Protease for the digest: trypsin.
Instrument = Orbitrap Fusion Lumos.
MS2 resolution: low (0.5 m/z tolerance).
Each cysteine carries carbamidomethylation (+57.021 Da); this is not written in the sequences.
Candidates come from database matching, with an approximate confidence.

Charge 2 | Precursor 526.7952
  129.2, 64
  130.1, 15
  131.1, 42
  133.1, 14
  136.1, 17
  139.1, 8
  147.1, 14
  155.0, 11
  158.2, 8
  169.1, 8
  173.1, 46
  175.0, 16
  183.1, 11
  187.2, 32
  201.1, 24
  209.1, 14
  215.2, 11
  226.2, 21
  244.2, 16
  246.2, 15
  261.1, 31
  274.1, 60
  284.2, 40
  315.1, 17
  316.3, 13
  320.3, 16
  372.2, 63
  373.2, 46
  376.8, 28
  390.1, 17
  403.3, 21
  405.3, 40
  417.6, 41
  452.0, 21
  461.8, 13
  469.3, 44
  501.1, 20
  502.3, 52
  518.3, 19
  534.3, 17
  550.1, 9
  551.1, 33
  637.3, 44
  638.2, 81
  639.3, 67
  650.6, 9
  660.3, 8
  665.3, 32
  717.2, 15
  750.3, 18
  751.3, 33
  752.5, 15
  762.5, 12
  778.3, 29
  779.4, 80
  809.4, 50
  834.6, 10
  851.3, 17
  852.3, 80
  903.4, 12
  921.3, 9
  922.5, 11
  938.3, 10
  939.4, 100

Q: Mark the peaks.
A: {"b7": 779.4, "y5": 639.3, "y2": 274.1, "y4": 502.3, "y7": 809.4, "y8++": 469.3, "b3-NH3": 284.2, "y7++": 405.3, "y6++": 376.8, "y3": 403.3, "b5-NH3": 534.3, "y1": 175.0, "b2": 244.2, "y5++": 320.3}

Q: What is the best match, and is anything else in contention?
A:
  DKGLHVEVR, almost certain